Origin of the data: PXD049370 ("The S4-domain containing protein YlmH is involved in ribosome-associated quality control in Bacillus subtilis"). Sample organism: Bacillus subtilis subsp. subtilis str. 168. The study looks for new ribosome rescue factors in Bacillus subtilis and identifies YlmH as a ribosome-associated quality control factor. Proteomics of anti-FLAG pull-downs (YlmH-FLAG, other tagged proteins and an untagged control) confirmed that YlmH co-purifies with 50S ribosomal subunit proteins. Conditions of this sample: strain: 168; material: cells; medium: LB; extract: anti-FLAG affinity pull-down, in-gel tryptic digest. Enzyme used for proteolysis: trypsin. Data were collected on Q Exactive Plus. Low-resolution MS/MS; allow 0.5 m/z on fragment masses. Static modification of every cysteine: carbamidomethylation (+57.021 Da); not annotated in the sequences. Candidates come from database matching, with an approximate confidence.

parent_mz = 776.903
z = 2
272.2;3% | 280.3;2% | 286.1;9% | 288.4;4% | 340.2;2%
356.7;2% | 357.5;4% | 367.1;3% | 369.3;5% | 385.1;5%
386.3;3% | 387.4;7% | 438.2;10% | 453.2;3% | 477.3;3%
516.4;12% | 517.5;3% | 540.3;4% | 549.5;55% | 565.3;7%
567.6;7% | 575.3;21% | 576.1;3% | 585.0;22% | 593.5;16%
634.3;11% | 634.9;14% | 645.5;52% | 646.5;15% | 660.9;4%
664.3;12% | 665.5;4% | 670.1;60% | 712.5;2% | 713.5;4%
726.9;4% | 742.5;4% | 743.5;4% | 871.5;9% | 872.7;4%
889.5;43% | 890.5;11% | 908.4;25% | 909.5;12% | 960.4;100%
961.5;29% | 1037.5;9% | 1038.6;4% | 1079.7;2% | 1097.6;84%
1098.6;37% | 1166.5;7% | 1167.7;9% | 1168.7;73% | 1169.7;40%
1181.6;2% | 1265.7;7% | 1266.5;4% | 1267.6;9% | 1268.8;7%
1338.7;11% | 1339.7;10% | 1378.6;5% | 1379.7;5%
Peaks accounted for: 288.4 y2; 387.4 y3; 516.4 y4; 645.5 y5; 889.5 y7; 960.4 y8; 1097.6 y9; 549.5 y9^2+; 1168.7 y10; 585.0 y10^2+; 1267.6 y11; 634.3 y11^2+; 1338.7 y12; 670.1 y12^2+; 286.1 b3; 385.1 b4; 593.5 b6; 664.3 b7; 908.4 b9; 1037.5 b10; 1166.5 b11; 1265.7 b12; 1378.6 b13; 369.3 y3-18; 742.5 y6-18; 871.5 y7-18; 438.2 b5-18; 575.3 b6-18; 565.3 a6; 517.5 y4 M+1; 576.1 b6-18 M+1; 665.5 b7 M+1; 872.7 y7-18 M+1; 909.5 b9 M+1; 961.5 y8 M+1; 1038.6 b10 M+1; 1098.6 y9 M+1; 1169.7 y10 M+1; 1266.5 b12 M+1; 1268.8 y11 M+1; 1339.7 y12 M+1
Leading candidate: TIAVAHAEDEEVIR (firm)
Modifications: none
Molecular formula: C66H109N19O24
Monoisotopic mass: 1551.7893 Da
Matched intensity: 88%
Cleavages seen: 11 of 13
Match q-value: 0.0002
Source protein: Probable phosphate butyryltransferase (yqiS, P54530)
Position in protein: 17-30